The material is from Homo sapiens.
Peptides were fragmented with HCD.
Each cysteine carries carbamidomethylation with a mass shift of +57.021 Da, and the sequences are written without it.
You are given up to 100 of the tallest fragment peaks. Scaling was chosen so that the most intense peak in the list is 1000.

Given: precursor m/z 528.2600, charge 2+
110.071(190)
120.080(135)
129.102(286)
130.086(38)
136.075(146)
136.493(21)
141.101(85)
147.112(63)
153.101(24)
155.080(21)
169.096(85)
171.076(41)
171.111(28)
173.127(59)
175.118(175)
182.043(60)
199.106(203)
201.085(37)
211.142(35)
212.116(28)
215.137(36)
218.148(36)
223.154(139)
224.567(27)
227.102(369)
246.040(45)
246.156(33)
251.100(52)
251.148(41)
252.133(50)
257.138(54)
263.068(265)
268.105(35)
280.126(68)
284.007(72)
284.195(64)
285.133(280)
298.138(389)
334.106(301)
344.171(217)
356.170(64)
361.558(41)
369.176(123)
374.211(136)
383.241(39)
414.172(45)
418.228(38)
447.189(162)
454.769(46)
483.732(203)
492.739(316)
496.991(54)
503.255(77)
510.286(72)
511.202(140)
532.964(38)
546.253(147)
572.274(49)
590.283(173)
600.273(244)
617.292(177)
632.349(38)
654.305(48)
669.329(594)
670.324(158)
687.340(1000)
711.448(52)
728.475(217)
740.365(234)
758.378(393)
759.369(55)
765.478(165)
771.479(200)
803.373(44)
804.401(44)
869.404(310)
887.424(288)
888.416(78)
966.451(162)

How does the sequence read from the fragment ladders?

The precursor has m/z 528.2600 and charge 2+, which gives a neutral mass of 1054.505 Da.

y series (read from the C-terminus; start 19.018, water plus a proton):
y1 175.118: +156.100 = R
y2 246.156: +71.038 = A
y3 374.211: +128.055 = Q
y4 503.255: +129.044 = E
y5 590.283: +87.028 = S
y6 687.340: +97.057 = P
y7 758.378: +71.038 = A
y8 887.424: +129.046 = E
Whole peptide (MH+) minus the last y ion: 168.09 = tentatively A + P, order unknown

b series (read from the N-terminus; start 1.007, a proton):
b2 169.096: +168.089 = tentatively A + P, order unknown
b3 298.138: +129.042 = E
b4 369.176: +71.038 = A

From these steps alone: (168.089 Da)EAPSEQAR.

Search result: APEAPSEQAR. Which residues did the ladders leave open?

168.089: AP, 168.090 by calculation
Total: 1054.504 Da calculated, 1054.505 Da from the precursor.

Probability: 0.99
Fragment assignments:
141.10  a2
169.10  b2
175.12  y1
199.11  int. PE-CO
201.09  int. EA
227.10  int. PE
246.16  y2
280.13  b3-H2O
298.14  b3
344.17  y6++
369.18  b4
374.21  y3
483.73  y9-H2O++
492.74  y9++
503.26  y4
572.27  y5-H2O
590.28  y5
669.33  y6-H2O
687.34  y6
740.37  y7-H2O
758.38  y7
869.40  y8-H2O
887.42  y8
966.45  y9-H2O